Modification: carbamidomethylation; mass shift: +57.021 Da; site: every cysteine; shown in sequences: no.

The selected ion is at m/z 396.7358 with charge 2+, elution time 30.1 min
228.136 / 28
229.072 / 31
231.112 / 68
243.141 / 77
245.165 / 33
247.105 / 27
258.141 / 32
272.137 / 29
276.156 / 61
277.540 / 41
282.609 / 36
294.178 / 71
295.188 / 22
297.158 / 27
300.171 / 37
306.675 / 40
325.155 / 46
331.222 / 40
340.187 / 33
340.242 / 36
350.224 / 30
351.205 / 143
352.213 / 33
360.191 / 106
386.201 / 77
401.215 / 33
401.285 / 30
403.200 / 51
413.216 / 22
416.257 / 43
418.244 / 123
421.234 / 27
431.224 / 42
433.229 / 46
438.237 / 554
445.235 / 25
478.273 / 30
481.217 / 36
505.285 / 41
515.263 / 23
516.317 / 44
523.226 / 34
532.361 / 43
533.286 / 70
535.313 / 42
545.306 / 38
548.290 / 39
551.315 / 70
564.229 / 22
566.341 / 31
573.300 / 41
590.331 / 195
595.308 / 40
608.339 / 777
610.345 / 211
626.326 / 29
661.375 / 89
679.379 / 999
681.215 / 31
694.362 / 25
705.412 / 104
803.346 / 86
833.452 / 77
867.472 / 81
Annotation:
- 294.178: y2 +FK
- 351.205: y3 +G
- 438.237: y4 +S
- 551.315: y5 +L
- 608.339: y6 +G
- 679.379: y7 +A
- 340.187: y7++
- 590.331: y6-H2O
- 661.375: y7-H2O
Peptide: LAGLSGFK
P(correct): 0.99
Also possible: none
Modified residues: none; Formula: C37H61N9O10; Monoisotopic mass: 791.4541 Da; Precursor mass error: +3.7 ppm; Intensity explained: 53%; Bond coverage: 6 of 7; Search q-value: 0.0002; Stretches of unproven order: F7-K8

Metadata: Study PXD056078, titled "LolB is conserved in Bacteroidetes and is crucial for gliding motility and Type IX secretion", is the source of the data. The specimen is from Flavobacterium johnsoniae. The digest was prepared with trypsin. The peptides were measured on timsTOF Pro.